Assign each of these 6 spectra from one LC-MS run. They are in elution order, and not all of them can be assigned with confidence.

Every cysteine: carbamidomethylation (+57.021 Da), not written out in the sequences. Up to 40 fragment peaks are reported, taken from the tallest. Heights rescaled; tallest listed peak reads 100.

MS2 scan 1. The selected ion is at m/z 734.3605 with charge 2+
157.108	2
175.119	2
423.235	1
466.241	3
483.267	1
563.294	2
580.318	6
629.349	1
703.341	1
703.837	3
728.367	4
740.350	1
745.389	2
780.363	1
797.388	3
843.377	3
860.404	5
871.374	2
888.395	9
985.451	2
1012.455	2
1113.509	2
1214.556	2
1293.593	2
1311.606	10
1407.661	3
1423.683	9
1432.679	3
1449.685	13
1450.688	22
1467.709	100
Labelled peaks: [(175.119, "y1 +R"), (483.267, "y5"), (580.318, "y6 +P"), (740.350, "y7 +C"), (1012.455, "y10 +GTN"), (1113.509, "y11 +T"), (1214.556, "y12 +T"), (1311.606, "y13 +P"), (728.367, "b7"), (888.395, "b8 +C"), (985.451, "b9 +P"), (1293.593, "b13"), (157.108, "y1-18"), (466.241, "y5-17"), (563.294, "y6-17"), (871.374, "b8-17"), (860.404, "a8"), (1467.709, "prec")]
Best hit: RPTTGTNCPPPGGR (prob. 0.75)

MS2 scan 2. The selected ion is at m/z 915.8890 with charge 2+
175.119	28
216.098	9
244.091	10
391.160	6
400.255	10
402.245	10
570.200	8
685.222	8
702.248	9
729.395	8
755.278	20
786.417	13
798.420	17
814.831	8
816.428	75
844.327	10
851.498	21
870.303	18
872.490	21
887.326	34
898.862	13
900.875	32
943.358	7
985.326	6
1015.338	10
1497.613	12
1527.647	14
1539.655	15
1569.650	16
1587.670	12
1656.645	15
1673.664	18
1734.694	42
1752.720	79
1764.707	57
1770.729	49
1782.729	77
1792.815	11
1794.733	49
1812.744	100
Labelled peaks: none made
Best hit: unknown

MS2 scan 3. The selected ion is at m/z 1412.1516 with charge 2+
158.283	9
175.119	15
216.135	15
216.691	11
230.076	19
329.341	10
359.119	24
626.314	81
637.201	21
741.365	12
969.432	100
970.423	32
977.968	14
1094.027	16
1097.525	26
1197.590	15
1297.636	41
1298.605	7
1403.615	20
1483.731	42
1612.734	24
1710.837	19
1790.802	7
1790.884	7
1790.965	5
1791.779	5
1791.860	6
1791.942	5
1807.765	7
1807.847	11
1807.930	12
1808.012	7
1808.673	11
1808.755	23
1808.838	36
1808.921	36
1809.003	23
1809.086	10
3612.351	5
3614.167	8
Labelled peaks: [(175.119, "y1 +R"), (626.314, "y4 +QHW"), (969.432, "y7 +PMD"), (1097.525, "y8 +K"), (1297.636, "y10 +TV"), (1710.837, "y14"), (230.076, "b2 +ND"), (359.119, "b3 +E"), (637.201, "b5 +YD"), (1790.884, "y15-17"), (216.135, "internal SK")]
Best hit: NDEYDYSKPVEGQTVKPMDQHWR selected as M+1 (prob. 0.50); else NDEYDYSKPVEGQ(deam)TVKPMDQHWR (prob. 0.40)
Either deamidation, or the instrument picked a heavier isotope.

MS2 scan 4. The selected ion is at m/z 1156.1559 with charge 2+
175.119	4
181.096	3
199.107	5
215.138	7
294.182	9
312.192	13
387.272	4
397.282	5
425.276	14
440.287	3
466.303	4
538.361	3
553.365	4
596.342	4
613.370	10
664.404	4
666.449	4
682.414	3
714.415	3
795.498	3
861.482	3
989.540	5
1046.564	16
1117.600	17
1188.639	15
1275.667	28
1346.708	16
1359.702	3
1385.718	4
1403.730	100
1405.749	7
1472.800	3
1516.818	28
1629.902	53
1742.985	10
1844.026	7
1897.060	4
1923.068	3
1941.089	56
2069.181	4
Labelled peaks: none made
Best hit: no confident match

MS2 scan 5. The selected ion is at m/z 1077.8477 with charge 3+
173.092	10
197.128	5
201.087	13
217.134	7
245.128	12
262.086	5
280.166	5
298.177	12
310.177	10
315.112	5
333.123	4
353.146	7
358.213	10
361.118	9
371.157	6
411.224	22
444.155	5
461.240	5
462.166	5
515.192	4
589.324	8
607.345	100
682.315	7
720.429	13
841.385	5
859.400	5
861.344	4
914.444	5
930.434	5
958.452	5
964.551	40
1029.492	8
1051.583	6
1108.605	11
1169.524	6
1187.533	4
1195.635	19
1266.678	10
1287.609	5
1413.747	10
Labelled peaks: [(310.177, "y2 +YK"), (411.224, "y3 +T"), (607.345, "y5 +PV"), (720.429, "y6 +L"), (964.551, "y8 +PF"), (1051.583, "y9 +S"), (1108.605, "y10 +G"), (1195.635, "y11 +S"), (1266.678, "y12 +A"), (1413.747, "y13 +F"), (201.087, "b2 +AE"), (361.118, "b3 +C"), (462.166, "b4 +T"), (861.344, "b8"), (444.155, "b4-18"), (515.192, "b5-18"), (173.092, "a2"), (333.123, "a3"), (197.128, "internal PV"), (217.134, "internal PF-28"), (245.128, "internal PF"), (262.086, "internal CT"), (280.166, "internal PVT-18"), (298.177, "internal PVT"), (358.213, "internal PFL"), (461.240, "internal PVTY")]
Best hit: AECTAEQAYIHTN(deam)GTAVFASGSPFLPVTYK (prob. 0.90)

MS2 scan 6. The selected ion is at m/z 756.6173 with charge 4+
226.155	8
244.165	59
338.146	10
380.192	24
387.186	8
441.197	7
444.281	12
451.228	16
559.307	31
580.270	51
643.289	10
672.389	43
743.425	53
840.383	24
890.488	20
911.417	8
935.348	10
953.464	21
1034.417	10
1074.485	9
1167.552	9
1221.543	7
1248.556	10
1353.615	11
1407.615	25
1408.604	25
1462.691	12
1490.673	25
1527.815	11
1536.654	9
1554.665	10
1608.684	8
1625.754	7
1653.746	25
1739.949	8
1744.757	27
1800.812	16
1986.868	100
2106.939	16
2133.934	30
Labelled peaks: none made
Best hit: no confident match

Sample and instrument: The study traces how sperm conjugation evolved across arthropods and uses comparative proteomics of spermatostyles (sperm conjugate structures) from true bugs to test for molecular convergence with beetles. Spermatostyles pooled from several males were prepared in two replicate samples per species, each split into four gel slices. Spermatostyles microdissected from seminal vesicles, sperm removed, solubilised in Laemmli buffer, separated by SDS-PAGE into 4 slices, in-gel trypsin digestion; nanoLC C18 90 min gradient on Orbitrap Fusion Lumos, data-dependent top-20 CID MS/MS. Sample conditions: organism: Cuerna striata; material: spermatostyles (pooled from several males); extract: SDS-PAGE gel slice, in-gel tryptic digest; fraction: gel slice 3. The enzyme used for digestion was trypsin. The instrument was Orbitrap Fusion Lumos.